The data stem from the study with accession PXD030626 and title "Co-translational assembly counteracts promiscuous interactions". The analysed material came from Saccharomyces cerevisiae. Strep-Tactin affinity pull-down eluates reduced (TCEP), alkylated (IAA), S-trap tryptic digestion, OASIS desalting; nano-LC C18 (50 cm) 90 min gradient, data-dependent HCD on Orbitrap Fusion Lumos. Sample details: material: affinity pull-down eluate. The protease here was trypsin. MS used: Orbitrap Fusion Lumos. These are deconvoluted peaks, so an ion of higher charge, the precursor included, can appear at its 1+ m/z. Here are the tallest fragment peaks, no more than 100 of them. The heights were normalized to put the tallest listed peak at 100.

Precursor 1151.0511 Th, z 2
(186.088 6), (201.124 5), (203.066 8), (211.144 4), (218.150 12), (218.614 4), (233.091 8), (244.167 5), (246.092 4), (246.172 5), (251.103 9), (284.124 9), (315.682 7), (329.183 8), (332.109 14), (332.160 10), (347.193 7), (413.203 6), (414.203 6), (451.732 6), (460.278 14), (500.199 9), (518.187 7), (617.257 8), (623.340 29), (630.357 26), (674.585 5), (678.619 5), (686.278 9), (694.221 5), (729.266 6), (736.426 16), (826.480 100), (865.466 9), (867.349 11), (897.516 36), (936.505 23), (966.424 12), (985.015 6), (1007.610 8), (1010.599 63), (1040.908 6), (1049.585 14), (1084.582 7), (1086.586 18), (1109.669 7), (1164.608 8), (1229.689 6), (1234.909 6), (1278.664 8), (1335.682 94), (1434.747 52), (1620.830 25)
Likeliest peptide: YSVSDEWVGNDIAELYLEAK, confident
Molecular formula: C104H153N23O36; Error: +1.2 ppm; Share of listed intensity explained: 50%; Backbone bonds with an ion: 14 of 19; Protein match: Midasin (MDN1, Q12019); Organism: Saccharomyces cerevisiae
Fragment annotation: 201.124 y2-NH3 | 203.066 SD internal | 218.150 y2 | 233.091 b2-H2O | 251.103 b2 | 329.183 y3-H2O | 332.109 SDE internal | 332.160 b3-H2O | 347.193 y3 | 460.278 y4 | 518.187 SDEW internal | 623.340 y5 | 736.426 y6 | 865.466 y7 | 867.349 b7 | 936.505 y8 | 966.424 b8 | 1049.585 y9 | 1164.608 y10 | 1278.664 y11 | 1335.682 y12 | 1434.747 y13 | 1620.830 y14